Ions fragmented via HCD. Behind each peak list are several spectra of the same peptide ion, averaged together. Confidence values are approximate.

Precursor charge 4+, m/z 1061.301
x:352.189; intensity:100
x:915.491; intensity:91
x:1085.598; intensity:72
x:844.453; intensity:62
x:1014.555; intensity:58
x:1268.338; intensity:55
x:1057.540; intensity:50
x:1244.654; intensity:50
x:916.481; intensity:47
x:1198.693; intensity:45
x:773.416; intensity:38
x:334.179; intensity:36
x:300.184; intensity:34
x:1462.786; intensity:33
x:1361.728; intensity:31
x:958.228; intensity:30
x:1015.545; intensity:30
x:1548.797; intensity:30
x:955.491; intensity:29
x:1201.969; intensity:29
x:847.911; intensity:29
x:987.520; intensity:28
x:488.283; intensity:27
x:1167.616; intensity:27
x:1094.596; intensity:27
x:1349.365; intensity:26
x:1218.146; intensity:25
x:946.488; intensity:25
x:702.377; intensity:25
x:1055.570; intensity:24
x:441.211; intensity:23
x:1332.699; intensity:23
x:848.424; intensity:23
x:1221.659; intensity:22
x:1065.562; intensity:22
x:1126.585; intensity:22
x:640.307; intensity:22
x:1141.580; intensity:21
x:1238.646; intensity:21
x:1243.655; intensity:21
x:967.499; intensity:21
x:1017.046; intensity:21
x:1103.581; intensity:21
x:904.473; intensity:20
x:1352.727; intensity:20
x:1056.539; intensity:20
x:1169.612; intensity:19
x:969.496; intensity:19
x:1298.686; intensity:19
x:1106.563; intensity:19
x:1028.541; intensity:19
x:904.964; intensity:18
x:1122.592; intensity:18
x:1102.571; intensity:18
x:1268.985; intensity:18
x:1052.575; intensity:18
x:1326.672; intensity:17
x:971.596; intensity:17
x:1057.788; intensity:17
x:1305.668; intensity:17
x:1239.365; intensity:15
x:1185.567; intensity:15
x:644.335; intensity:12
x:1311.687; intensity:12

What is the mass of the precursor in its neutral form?
4241.175 Da, i.e. (m/z − 1.00728) × 4.

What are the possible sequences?
TPNQAQYIANILDHDITFGVGPAGTGKTYLAVAAAVDALER (99%)

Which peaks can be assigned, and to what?
441.211 -> b4; 488.283 -> y4; 640.307 -> b6; 702.377 -> y6; 773.416 -> y7; 844.453 -> y8; 847.911 -> b15 2+; 848.424 -> b15 2+ 13C; 904.473 -> b16 2+; 904.964 -> b16 2+ 13C; 915.491 -> y9; 916.481 -> b8; 946.488 -> b17-NH3 2+; 969.496 -> b9-H2O; 987.520 -> b9; 1014.555 -> y10; 1015.545 -> y10 13C; 1028.541 -> b18 2+; 1065.562 -> y22 2+; 1085.598 -> y11; 1106.563 -> b20 2+; 1126.585 -> b21-NH3 2+; 1167.616 -> y24 2+; 1198.693 -> y12; 1218.146 -> y25 2+; 1238.646 -> b24-H2O 2+; 1326.672 -> b26 2+; 1361.728 -> y13; 1462.786 -> y14

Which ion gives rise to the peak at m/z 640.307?
m/z 640.307 represents b6, namely the first 6 residues (TPNQAQ), charge 1+.

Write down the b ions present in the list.
b4, b6, b8, b9, b15, b16, b18, b20 and b26.

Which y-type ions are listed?
y4, y6, y7, y8, y9, y10, y11, y12, y13, y14, y22, y24 and y25.